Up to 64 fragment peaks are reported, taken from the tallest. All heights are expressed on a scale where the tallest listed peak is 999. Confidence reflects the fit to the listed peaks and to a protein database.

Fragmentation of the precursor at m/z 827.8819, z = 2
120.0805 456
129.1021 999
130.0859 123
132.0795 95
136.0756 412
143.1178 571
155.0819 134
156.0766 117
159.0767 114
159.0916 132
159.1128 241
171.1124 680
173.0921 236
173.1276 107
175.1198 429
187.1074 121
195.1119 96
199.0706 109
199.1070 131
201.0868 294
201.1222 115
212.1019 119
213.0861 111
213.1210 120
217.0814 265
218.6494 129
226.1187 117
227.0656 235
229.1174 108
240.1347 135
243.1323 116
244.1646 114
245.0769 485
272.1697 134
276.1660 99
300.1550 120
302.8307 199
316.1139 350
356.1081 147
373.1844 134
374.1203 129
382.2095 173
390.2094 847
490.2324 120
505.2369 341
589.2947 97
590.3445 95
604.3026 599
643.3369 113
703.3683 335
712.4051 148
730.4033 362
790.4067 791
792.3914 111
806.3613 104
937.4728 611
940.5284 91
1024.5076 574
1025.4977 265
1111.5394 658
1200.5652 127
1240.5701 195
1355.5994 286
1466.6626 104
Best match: VAEDESSFSVVDNTR
ID confidence: 0.99
Competing matches: nothing close
PTMs: none
Elemental formula: C68H107N19O29
Monoisotopic mass: 1653.7482 Da
Explained intensity: 64%
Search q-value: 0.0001
Measured neutral mass: 1653.749 Da
Specificity: one end was not made by the enzyme
Annotation: 390.2094 is y3, 790.4067 is y7, 171.1124 is b2, 1111.5394 is y10, 937.4728 is y8, 604.3026 is y5, 1024.5076 is y9, 143.1178 is a2, 245.0769 is int ED, 120.0805 is imm. F, 175.1198 is y1, 316.1139 is int AED, 505.2369 is y4, 703.3683 is y6, 201.0868 is int AE, 1355.5994 is y12, 217.0814 is int ES, 159.1128 is int SV-CO, 173.0921 is int AE-CO, 227.0656 is int ED-H2O, 1240.5701 is y11, 356.1081 is int EDE-H2O, 373.1844 is y3-NH3, 374.1203 is int EDE, 187.1074 is int SV, 300.1550 is b3, 199.0706 is int ES-H2O, 276.1660 is y2

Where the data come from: Recorded for this sample: material: conidial surface peptides (trypsin shaving); medium: potato dextrose agar. The protein sample was treated with trypsin for digestion. Tandem mass spectra were obtained on Q Exactive HF.